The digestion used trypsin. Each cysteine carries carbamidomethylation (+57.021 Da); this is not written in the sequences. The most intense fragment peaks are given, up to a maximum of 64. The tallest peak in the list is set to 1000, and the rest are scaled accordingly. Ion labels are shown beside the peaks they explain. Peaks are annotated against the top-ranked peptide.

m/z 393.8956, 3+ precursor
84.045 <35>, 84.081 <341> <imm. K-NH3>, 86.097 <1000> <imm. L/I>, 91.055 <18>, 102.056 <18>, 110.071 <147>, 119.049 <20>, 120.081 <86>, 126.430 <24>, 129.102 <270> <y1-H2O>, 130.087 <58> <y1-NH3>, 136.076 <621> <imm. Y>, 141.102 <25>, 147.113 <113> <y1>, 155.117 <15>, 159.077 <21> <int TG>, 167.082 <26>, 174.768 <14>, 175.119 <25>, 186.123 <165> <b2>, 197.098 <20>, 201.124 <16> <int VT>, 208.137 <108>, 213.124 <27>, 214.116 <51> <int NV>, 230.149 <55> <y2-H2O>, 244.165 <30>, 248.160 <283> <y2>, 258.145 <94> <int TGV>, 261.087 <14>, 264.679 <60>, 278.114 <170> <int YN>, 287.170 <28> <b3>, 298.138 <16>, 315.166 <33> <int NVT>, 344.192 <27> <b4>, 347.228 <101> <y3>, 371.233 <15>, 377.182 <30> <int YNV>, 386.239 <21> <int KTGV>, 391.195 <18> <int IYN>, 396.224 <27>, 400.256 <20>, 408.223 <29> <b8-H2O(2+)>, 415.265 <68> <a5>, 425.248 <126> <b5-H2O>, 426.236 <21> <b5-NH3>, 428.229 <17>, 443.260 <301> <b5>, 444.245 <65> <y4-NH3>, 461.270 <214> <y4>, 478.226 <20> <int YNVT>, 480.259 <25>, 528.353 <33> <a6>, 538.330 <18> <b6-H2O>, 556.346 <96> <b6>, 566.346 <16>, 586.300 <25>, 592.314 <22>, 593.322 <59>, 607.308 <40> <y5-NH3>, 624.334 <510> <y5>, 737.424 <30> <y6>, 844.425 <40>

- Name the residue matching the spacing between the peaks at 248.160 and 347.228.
  It works out to 99.068, which fits valine (V) (residue mass 99.068).

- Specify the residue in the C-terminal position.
  Residue: lysine (K).

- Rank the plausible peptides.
  GKTGVIYNVTK [0.99]

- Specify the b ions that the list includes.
  b2, b3, b4, b5 and b6.

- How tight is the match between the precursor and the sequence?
  The expected m/z is 393.8959, making the error -0.8 ppm.

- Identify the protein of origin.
  Uncharacterized protein (SMACR_05393, A0A8S8ZQY0), residues 59 to 69.

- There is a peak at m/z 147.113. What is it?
  Peak at m/z 147.113, assigned y1: the last residue (K), charge 1+.